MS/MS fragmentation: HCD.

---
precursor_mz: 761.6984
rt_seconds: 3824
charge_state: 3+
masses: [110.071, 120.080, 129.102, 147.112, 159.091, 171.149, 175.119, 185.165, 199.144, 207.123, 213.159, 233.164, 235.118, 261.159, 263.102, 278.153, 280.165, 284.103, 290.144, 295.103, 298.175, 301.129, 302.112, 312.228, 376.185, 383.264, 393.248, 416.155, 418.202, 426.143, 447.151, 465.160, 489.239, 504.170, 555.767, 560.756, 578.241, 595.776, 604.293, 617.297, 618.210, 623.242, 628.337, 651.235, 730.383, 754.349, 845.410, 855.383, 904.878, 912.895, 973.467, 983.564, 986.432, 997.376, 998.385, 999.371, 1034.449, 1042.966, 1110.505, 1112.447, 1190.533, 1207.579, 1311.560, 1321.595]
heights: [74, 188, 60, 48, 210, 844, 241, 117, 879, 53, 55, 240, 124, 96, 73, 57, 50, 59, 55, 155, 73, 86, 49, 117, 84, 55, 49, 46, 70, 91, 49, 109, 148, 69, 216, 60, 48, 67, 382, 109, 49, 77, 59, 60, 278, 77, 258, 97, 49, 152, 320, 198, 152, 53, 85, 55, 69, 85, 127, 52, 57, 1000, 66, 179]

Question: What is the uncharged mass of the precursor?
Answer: 2282.073 Da [(m/z − 1.00728) × 3].

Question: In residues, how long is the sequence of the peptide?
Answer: A total of 19 residues.

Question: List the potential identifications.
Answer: VVIFDSDWNPHQDLQAQDR
Match confidence: 0.99

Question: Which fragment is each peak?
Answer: H immonium = 110.071; F immonium = 120.080; W immonium = 159.091; a2 = 171.149; y1 = 175.119; internal VI-CO = 185.165; b2 = 199.144; internal PH-CO = 207.123; internal VI = 213.159; internal IF-CO = 233.164; internal PH = 235.118; internal IF = 261.159; internal FD = 263.102; y2 = 290.144; internal WN = 301.129; internal DW = 302.112; b3 = 312.228; internal IFD = 376.185; internal DWN = 416.155; y3 = 418.202; internal FDSD = 465.160; y4 = 489.239; internal DSDW = 504.170; y9++ = 555.767; y10-NH3++ = 595.776; y10++ = 604.293; y5 = 617.297; y6 = 730.383; y12++ = 754.349; y7 = 845.410; y14++ = 855.383; y15++ = 912.895; y8 = 973.467; y16++ = 986.432; y17++ = 1042.966; y10 = 1207.579

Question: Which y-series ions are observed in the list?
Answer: y1, y2, y3, y4, y5, y6, y7, y8, y9, y10, y12, y14, y15, y16 and y17.

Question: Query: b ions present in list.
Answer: b2 and b3.

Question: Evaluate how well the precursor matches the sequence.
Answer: Calculated m/z 761.6978 implies an error of +0.8 ppm.

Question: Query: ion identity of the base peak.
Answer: m/z 1207.579 = y10; the last 10 residues (PHQDLQAQDR), charge 1+.